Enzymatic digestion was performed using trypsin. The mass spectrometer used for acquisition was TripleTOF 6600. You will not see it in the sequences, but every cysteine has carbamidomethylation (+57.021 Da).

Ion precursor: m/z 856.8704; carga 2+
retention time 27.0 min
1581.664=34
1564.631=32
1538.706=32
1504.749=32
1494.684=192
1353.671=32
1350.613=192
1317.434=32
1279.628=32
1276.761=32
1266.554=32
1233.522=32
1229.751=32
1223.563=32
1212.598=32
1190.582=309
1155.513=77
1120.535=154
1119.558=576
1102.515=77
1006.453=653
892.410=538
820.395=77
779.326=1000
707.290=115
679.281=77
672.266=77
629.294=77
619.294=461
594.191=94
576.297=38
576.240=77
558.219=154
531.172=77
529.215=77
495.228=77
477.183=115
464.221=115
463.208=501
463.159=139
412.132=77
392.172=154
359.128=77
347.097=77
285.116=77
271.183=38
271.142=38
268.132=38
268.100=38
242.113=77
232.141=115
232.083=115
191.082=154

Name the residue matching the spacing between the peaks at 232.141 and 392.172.
The residue mass of cysteine (C) with carbamidomethylation is 160.031, which matches the gap of 160.031.

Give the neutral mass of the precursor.
M = (m/z − 1.00728) × 2 = 1711.726 Da.

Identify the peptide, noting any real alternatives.
1) MSGSCALNLCGVACGR - confident, 99%

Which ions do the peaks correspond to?
191.082: a2, 232.141: y2, 392.172: y3, 463.208: y4, 495.228: y9-NH3++, 594.191: b6, 619.294: y6, 707.290: b7, 779.326: y7, 892.410: y8, 1006.453: y9, 1102.515: y10-NH3, 1119.558: y10, 1190.582: y11, 1233.522: b12-NH3, 1350.613: y12, 1494.684: y14, 1581.664: y15

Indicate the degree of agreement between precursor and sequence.
Expected m/z 856.8704; deviation 0.0 ppm.

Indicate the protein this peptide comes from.
Inositol-1-monophosphatase (LOC101496687, X2C0U1), residues 192 to 207.

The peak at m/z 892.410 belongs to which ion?
The identity of the m/z 892.410 peak is y8: the last 8 residues (LCGVACGR), charge 1+.

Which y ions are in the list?
y2, y3, y4, y6, y7, y8, y9, y10, y11, y12, y14 and y15.